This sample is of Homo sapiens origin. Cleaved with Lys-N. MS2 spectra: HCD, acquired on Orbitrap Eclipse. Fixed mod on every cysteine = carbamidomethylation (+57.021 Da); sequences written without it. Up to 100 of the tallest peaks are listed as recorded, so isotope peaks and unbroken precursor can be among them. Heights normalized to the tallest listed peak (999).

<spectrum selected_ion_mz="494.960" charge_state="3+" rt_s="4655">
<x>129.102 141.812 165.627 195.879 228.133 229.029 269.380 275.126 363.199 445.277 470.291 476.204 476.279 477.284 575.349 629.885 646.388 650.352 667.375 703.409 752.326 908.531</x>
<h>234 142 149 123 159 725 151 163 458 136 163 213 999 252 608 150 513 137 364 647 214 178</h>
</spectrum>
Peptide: DPKIVNIGAVLSTR (confidence 90%)
Mods: none
Monoisotopic mass: 1481.8566 Da
Cleavages seen: 6 of 13
Organism: Homo sapiens
Observed mass: 1481.858 Da
Cleavage: one end was not made by the enzyme
What each peak is:
- y4, 476.279
- y7, 703.409
- y5, 575.349
- y6, 646.388
- y3, 363.199
- b6, 667.375
- y4 M+1, 477.284
- b9, 908.531
- internal-NI, 228.133
- b6-17, 650.352